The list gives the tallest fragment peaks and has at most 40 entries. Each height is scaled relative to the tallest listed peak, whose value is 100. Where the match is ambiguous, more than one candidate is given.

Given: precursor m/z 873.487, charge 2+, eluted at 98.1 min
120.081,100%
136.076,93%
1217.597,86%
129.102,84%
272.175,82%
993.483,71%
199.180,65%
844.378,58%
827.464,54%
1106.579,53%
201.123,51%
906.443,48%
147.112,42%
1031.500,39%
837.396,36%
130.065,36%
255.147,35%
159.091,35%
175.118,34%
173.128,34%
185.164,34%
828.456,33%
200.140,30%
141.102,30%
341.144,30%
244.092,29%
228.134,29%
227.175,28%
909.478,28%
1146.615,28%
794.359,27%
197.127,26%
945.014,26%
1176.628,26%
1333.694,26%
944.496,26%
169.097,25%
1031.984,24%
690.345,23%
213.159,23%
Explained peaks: y1 175.118, y8 906.443, y9 993.483, y12 1333.694, b2 213.159, y6-H2O 690.345, a2 185.164
Interpretation: LVSLNLLSPTVLSMCR (0.90)
Intensity explained: 15%
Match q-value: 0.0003
Organism: Homo sapiens
Neutral mass: 1744.959 Da
Residues the ladder does not order: L1-V2, S3-L4, N5-L7, P9-C15

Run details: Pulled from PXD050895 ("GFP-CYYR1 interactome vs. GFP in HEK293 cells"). The sample was taken from Homo sapiens. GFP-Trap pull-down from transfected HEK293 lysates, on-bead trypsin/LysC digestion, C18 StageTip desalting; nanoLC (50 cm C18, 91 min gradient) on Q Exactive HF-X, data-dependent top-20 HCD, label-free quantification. Digestion of the proteins employed trypsin. Instrument used: Q Exactive HF-X. Fragmentation used: HCD.